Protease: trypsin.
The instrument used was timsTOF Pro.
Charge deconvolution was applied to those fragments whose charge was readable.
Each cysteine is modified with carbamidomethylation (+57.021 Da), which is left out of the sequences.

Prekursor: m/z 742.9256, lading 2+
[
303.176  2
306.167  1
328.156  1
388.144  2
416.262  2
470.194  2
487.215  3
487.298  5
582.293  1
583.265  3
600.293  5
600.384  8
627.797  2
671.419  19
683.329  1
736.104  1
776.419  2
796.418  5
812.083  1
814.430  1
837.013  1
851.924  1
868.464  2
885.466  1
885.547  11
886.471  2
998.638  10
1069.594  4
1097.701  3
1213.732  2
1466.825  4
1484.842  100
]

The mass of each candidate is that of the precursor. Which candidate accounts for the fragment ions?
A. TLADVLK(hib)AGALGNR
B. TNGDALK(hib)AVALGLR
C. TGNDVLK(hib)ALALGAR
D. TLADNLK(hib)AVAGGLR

C fits best.

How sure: 90%
Peak identities:
303.18 y3
388.14 b4
416.26 y4
470.19 b5-NH3
487.22 b5
487.30 y5
582.29 b6-H2O
583.27 b6-NH3
600.29 b6
600.38 y6
671.42 y7
796.42 b7-H2O
814.43 b7
885.47 b8
885.55 y8
998.64 y9
1069.59 b10
1097.70 y10
1484.84 precursor